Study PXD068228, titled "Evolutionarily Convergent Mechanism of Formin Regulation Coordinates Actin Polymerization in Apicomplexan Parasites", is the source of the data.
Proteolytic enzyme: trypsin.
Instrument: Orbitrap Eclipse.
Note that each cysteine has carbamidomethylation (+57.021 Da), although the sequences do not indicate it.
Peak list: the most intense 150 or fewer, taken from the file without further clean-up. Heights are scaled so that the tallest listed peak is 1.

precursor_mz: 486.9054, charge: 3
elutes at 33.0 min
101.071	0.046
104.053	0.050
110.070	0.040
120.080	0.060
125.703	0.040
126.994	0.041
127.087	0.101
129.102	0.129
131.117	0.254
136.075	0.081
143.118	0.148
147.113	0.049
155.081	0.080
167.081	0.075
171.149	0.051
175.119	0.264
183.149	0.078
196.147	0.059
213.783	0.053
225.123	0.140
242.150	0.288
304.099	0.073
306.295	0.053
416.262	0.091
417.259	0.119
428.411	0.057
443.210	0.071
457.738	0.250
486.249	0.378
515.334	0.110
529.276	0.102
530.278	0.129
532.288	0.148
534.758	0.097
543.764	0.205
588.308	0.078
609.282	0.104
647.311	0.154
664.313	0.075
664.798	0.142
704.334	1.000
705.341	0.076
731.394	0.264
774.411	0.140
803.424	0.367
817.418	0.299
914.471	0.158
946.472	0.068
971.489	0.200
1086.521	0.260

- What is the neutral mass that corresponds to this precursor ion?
  1457.694 Da, from (m/z − 1.00728) × 3.

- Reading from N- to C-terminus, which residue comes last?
  Arginine [R].

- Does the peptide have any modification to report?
  No modifications to list.

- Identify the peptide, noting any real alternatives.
  #1 IQMDGPLGDDNKR	very strong, 99%

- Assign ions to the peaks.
  101.071 is imm Q, 104.053 is imm M, 127.087 is internal GP-CO, 155.081 is internal GP, 175.119 is y1, 225.123 is b2-NH3, 242.150 is b2, 304.099 is internal MDG, 417.259 is y3, 457.738 is y8++, 532.288 is y4, 534.758 is y10-H2O++, 543.764 is y10++, 609.282 is y11++, 647.311 is y5, 664.313 is y12-H2O++, 664.798 is y12-NH3++, 704.334 is y6, 705.341 is y6 iso1, 817.418 is y7, 914.471 is y8, 971.489 is y9, 1086.521 is y10

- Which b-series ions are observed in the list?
  b2.

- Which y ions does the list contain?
  y1, y3, y4, y5, y6, y7, y8, y9, y10 and y11.

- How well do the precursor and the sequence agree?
  Theory gives m/z 486.9050; the error is then +0.7 ppm.

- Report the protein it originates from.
  H(+)-exporting diphosphatase (TGME49_248670, A0A125YR49), residues 108 to 120.